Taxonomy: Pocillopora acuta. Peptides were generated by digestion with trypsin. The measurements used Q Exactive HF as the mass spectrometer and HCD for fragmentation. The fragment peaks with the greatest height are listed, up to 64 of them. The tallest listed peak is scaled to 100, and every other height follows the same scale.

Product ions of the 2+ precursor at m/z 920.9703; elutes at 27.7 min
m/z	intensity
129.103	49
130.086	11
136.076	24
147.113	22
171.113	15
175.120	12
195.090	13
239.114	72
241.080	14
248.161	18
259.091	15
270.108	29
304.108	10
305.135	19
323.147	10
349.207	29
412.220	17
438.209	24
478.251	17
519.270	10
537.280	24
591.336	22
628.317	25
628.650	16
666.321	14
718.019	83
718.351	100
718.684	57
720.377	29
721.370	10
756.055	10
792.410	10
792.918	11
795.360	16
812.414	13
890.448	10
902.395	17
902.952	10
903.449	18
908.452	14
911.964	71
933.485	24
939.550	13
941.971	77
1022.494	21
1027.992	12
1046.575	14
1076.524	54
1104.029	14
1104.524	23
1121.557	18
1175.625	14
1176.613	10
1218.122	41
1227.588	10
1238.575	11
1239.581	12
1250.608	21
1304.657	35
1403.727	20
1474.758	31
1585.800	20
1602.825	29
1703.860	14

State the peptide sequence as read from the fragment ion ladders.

For precursor m/z 920.9703 and charge 2+: neutral mass 1839.926 Da.

y series (read from the C-terminus; start 19.018, water plus a proton):
y1 147.113: +128.095 = K
y2 248.161: +101.048 = T
y3 349.207: +101.046 = T
y4 478.251: +129.044 = E
y5 591.336: +113.085 = L/I
y6 720.377: +129.041 = E
y8 933.485: +213.108 = a gap, perhaps G + R, or N + V
y9 1046.575: +113.090 = L/I
y10 1175.625: +129.050 = E
y11 1304.657: +129.032 = E
y12 1403.727: +99.070 = V
y13 1474.758: +71.031 = A
y14 1602.825: +128.067 = Q
y15 1703.860: +101.035 = T
How far from the last y ion to MH+? 137.07 = H

Stepping through the b ions from the N-terminus, beginning from a proton (1.007):
b2 239.114: +238.107 = a gap, perhaps H + T
b4 438.209: +199.095 = a gap, perhaps A + Q
b5 537.280: +99.071 = V
b6 666.321: +129.041 = E
b7 795.360: +129.039 = E
b8 908.452: +113.092 = L/I
b9 1022.494: +114.042 = N
b10 1121.557: +99.063 = V
b11 1250.608: +129.051 = E

The peptide that matches is HTQAVEELNVELETTK, with a calculated mass of 1839.921 Da. The masses do not tell L from I, so that choice is not read from the ladders.

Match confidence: high, 99%
Fragment assignments: {"147.113": "y1", "248.161": "y2", "349.207": "y3", "478.251": "y4", "591.336": "y5", "720.377": "y6", "933.485": "y8", "1046.575": "y9", "1175.625": "y10", "1304.657": "y11", "1403.727": "y12", "1474.758": "y13", "1602.825": "y14", "1703.860": "y15", "239.114": "b2", "438.209": "b4", "537.280": "b5", "666.321": "b6", "795.360": "b7", "908.452": "b8", "1022.494": "b9", "1121.557": "b10", "1250.608": "b11", "129.103": "y1-18", "130.086": "y1-17", "1585.800": "y14-17", "792.918": "y14-18^2+", "519.270": "b5-18", "890.448": "b8-18", "1104.524": "b10-17", "911.964": "parent-18^2+", "171.113": "internal AV", "241.080": "internal EE-18", "259.091": "internal EE"}